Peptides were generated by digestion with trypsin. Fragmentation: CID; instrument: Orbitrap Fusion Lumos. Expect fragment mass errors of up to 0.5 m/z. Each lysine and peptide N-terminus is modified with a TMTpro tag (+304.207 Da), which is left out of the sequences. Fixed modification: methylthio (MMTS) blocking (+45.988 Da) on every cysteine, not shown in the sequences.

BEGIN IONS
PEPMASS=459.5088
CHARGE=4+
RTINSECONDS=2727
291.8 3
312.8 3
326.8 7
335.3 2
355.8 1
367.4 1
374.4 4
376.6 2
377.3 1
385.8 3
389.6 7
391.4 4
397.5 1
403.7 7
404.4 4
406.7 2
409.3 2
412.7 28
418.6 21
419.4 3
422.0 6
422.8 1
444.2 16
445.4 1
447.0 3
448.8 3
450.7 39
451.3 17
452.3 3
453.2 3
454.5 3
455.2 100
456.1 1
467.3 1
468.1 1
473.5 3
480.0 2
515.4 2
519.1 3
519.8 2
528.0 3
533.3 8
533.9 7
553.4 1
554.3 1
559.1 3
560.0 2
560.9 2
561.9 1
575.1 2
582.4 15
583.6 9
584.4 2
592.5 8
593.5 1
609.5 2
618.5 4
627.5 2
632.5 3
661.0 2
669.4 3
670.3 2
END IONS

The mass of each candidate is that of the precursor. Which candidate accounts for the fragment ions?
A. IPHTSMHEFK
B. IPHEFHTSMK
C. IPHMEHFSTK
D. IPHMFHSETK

IPHEFHTSMK, choice B. b and y ions matched: 9 for A, 20 for B, 7 for C and 10 for D.

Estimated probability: 0.99
Fragment annotation:
m/z 412.7: b8-H2O+++
m/z 418.6: b8+++ or b1
m/z 451.3: y1
m/z 452.3: y1 isotope
m/z 455.2: parent-H2O++++
m/z 582.4: y2
m/z 669.4: y3
m/z 670.3: y3 isotope